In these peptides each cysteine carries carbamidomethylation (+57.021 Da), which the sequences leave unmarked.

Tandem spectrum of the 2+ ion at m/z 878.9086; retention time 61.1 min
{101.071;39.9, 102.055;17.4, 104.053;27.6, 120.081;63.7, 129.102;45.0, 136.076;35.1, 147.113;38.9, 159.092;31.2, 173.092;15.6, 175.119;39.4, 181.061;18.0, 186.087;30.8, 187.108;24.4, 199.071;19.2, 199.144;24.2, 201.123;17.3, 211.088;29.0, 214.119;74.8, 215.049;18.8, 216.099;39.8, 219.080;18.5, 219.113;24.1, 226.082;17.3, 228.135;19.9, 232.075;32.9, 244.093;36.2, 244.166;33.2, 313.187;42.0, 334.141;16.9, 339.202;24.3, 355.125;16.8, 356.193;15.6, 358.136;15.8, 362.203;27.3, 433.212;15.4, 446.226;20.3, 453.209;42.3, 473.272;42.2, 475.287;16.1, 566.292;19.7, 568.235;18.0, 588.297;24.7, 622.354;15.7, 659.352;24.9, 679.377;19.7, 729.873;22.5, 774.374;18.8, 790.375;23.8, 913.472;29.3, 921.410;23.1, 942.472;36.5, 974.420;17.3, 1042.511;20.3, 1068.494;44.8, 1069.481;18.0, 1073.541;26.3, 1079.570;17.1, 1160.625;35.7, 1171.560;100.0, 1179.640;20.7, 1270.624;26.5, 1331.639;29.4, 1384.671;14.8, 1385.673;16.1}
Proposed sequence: EDQNVEESFLLYDR - confident
Mods: none | Calculated monoisotopic mass: 1755.7952 Da | Precursor mass error: +4.3 ppm | Bonds covered: 9 of 13 | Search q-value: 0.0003 | From protein: Myosin-2 essential light chain-like (LOC116291126, A0A6P8HN67) | Protein positions: 4-17 | Neutral mass: 1755.803 Da | Order not shown by the fragments: E1-Q3, S8-F9, Y12-D13
Assignments: 1171.56 -> y9, 120.08 -> immonium F, 453.21 -> y3, 101.07 -> immonium Q, 175.12 -> y1, 136.08 -> immonium Y, 913.47 -> y7, 1270.62 -> y10, 1042.51 -> y8, 679.38 -> y5, 566.29 -> y4, 568.24 -> b5-H2O, 102.06 -> a1, 355.13 -> b3-H2O, 1385.67 -> y11+i, 358.14 -> internal DQN, 1384.67 -> y11

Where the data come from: Material from Actinia fragacea was analysed. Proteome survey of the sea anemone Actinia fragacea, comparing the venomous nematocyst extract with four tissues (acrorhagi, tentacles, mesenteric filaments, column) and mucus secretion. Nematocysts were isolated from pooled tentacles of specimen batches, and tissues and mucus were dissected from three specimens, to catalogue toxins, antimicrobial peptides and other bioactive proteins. Sample conditions: extract: SDT buffer protein extract, trypsin digest. The protease here was trypsin. Instrument: Q Exactive HF (fragmentation by HCD).